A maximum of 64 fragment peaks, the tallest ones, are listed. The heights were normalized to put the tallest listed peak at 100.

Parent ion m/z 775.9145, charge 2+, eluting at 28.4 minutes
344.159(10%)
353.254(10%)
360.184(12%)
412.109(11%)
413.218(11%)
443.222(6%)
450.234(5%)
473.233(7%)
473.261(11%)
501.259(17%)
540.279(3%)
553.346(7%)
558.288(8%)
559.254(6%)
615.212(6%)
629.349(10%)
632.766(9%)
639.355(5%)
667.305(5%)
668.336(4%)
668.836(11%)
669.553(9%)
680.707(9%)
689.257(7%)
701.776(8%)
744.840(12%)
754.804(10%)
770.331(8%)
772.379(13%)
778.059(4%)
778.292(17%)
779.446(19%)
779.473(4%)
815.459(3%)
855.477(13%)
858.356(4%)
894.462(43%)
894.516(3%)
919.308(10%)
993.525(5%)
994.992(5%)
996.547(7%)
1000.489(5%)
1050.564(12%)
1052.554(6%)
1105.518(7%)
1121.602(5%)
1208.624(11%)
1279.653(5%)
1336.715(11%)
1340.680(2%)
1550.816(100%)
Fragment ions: 501.259 -> b6; 540.279 -> b7-H2O; 553.346 -> y5; 558.288 -> b7; 639.355 -> b8-H2O; 668.836 -> y14²⁺; 772.379 -> b9; 779.446 -> y7; 894.462 -> y8; 993.525 -> y9; 1050.564 -> y10; 1121.602 -> y11; 1208.624 -> b13; 1279.653 -> y13; 1550.816 -> parent
Assignment: TLGASAGVDPEPLPAR
ID confidence: 0.99
Alternatives: none in contention
PTMs: none
Bond coverage: 9 of 15
Source protein: Stomatin/prohibitin-related protein (CCNA_02619, A0A0H3CA87)
Precursor neutral mass: 1549.814 Da

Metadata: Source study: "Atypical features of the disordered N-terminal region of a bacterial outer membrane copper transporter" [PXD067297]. Material from Caulobacter vibrioides NA1000 was analysed. Sample details: strain: NA1000; medium: PYE. Proteolysis was carried out with trypsin. Acquisition instrument: timsTOF Pro.